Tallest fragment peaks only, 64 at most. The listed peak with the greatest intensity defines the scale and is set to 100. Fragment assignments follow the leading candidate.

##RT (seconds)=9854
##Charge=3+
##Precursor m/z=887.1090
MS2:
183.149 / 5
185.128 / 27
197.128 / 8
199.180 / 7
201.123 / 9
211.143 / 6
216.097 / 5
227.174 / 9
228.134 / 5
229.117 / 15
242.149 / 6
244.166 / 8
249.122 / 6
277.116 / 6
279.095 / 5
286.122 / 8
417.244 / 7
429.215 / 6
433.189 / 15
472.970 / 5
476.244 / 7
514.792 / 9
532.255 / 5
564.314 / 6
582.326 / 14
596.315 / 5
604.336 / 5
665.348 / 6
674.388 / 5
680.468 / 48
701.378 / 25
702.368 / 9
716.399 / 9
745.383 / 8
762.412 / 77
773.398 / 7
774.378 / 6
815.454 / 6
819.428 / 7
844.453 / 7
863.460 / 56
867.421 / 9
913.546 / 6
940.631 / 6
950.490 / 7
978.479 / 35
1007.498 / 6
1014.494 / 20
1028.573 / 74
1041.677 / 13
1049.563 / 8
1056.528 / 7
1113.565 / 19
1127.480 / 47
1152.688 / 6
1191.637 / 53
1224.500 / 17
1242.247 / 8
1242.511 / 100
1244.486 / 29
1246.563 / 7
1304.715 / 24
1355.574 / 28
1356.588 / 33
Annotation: 183.149: int. PL-CO | 185.128: b(2) | 199.180: int. LI-CO | 201.123: int. ID-CO | 211.143: int. PL | 227.174: int. LI | 229.117: int. ID | 249.122: int. TF | 279.095: int. DY | 417.244: y(3) | 476.244: b(5) | 514.792: b(10)++ | 564.314: y(4) | 596.315: b(11)++ | 604.336: b(6) | 745.383: y(6)-NH3 | 762.412: y(6) | 863.460: y(7) | 913.546: b(9) | 978.479: y(8) | 1028.573: b(10) | 1127.480: y(9) | 1191.637: b(11) | 1224.500: y(10)-H2O | 1242.511: y(10) | 1304.715: b(12) | 1355.574: y(11) | 1356.588: y(11) iso1
Peptide: LAAGYKPLVDYLIDC(mmts)DTPTFLER (secure, 99%)
Modified residues: methylthio (MMTS) blocking on C15 | Formula: C121H187N27O36S2 | Theoretical neutral mass: 2658.3073 Da | Precursor error: -0.8 ppm | Share of listed intensity explained: 65% | Organism: Saccharomyces cerevisiae | Order taken from the database: L1-A2, A3-Y5, P7-V9, P18-T19, L21-R23

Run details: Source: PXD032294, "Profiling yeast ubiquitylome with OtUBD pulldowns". The sample was obtained from Saccharomyces cerevisiae. Sample conditions: material: whole cell lysate, affinity pulldown eluate; medium: YPD; time: mid-exponential phase. Protein digestion was performed with trypsin. Acquired on Q Exactive.